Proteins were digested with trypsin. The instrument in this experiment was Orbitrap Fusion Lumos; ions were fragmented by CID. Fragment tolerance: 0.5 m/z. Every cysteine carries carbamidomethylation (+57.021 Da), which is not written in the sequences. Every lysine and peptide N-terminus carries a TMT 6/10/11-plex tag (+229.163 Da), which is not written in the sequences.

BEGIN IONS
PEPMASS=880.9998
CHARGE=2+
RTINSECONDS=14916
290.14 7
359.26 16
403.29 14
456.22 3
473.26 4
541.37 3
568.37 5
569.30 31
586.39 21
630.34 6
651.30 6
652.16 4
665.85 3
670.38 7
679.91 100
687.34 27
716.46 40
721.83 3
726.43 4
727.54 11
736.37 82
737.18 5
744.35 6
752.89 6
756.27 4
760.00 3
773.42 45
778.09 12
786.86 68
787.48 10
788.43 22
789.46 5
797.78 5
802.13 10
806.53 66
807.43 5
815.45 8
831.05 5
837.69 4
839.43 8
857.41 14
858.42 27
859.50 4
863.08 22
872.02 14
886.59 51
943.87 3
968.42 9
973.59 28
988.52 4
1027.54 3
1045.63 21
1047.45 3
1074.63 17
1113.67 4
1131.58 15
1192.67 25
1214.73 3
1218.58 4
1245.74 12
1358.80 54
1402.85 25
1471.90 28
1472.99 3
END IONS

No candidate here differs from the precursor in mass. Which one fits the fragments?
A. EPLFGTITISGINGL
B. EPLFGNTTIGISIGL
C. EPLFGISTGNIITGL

Candidate C: EPLFGISTGNIITGL. b and y ions with a match: 10 for A, 9 for B and 21 for C.

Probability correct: 99%
Interpreted peaks: 290.14 y3; 359.26 b1; 403.29 y4; 456.22 b2; 541.37 a3; 569.30 b3; 630.34 y6; 670.38 y7-NH3; 687.34 y7; 716.46 b4; 773.42 b5; 788.43 y8; 789.46 y8 13C; 857.41 y9-H2O; 858.42 y9-NH3 or a6; 872.02 parent-H2O^2+; 886.59 b6; 973.59 b7; 988.52 y10; 1027.54 y11-H2O; 1045.63 y11; 1074.63 b8; 1113.67 b9-H2O; 1131.58 b9; 1192.67 y12; 1245.74 b10; 1358.80 b11; 1402.85 y14; 1471.90 b12; 1472.99 b12 13C